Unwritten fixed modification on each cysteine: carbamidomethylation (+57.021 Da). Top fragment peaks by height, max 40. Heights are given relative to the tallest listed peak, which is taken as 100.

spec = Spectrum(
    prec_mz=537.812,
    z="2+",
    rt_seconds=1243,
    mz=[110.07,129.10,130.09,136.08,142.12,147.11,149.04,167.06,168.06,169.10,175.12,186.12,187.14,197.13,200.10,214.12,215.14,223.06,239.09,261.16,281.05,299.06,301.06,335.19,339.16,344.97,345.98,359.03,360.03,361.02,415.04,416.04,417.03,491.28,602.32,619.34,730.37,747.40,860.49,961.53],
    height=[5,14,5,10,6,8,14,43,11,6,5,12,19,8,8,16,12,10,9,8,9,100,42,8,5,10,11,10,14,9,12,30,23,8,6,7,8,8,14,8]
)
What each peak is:
y1 +K 147.11
y3 +ST 335.19
y5 +GV 491.28
y6 +Q 619.34
y7 +Q 747.40
y8 +L 860.49
y9 +T 961.53
b2 +IT 215.14
y1-H2O 129.10
y1-NH3 130.09
y6-NH3 602.32
y7-NH3 730.37
b2-H2O 197.13
a2 187.14
Proposed peptides:
1. ITLQQGVSTK (0.99)
Modifications: none; Cleavages seen: 7 of 9; Residues whose order the peaks leave open: G6-V7, S8-T9

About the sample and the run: Proteolysis was carried out with trypsin. Spectra from Q Exactive, fragmentation method HCD.